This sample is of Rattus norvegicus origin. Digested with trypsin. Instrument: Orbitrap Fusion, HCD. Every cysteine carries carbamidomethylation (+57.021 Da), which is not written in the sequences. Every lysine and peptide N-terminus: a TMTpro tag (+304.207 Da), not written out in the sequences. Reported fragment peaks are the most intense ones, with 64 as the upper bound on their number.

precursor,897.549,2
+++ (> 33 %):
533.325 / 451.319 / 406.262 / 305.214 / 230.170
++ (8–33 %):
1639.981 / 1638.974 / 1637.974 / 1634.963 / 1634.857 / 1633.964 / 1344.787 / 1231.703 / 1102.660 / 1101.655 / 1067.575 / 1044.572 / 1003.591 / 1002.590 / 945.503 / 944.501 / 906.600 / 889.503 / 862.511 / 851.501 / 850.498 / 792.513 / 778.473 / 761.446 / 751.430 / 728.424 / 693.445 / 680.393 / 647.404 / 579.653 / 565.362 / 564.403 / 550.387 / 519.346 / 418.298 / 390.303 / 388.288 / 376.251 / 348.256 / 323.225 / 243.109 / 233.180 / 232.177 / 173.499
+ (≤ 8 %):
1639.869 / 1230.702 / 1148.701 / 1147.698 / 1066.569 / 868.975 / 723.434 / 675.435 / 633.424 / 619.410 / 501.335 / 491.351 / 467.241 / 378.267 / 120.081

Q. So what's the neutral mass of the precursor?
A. 1793.083 Da. Working: subtract the proton mass 1.00728 from the m/z, then multiply by 2.

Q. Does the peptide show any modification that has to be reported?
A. No, none.

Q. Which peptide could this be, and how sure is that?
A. TLQNQLVELK
Match probability: 99%
Competing matches: none in contention

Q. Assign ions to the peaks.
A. 305.214 = whole tag, 378.267 = a1, 406.262 = b1, 451.319 = y1, 491.351 = a2, 501.335 = b2-18, 519.346 = b2, 564.403 = y2, 619.410 = a3, 647.404 = b3, 675.435 = y3-18, 693.445 = y3, 761.446 = b4, 792.513 = y4, 889.503 = b5, 1002.590 = b6, 1003.591 = b6 M+1, 1101.655 = b7, 1147.698 = y7, 1148.701 = y7 M+1, 1230.702 = b8

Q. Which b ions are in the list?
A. b1, b2, b3, b4, b5, b6, b7 and b8.

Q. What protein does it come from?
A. Microtubule-actin cross-linking factor 1 (Macf1, D3ZHV2), residues 2810 to 2819.